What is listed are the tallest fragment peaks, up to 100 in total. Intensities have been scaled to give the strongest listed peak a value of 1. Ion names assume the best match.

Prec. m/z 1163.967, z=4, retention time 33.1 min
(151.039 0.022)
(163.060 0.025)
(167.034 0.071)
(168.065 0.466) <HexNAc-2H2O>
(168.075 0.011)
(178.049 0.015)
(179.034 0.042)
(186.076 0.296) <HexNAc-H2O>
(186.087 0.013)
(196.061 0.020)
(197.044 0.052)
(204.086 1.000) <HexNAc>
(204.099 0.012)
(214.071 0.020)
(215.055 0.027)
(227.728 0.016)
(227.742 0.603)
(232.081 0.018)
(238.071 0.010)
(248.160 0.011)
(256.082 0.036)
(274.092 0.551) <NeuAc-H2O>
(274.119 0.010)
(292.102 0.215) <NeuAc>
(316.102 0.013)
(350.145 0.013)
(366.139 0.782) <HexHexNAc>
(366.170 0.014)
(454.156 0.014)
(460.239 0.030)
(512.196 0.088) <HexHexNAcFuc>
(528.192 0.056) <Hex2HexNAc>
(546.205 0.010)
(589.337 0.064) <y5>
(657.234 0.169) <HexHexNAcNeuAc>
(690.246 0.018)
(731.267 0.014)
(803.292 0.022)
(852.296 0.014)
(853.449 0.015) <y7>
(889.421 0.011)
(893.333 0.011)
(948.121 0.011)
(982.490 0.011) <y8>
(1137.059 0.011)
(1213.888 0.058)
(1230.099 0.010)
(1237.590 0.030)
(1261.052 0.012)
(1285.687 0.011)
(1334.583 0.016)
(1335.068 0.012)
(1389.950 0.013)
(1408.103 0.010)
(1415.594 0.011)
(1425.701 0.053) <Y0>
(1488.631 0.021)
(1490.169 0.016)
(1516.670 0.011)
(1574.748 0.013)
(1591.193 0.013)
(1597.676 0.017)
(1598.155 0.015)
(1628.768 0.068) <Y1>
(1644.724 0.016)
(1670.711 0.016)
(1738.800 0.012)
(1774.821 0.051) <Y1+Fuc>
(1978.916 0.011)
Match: NESLETYPLTMK with an N-glycan of about 3227 Da, composition not settled (90%)
Neutral mass: 4651.839 Da

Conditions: Digestion: trypsin. For these spectra the fragmentation method was HCD.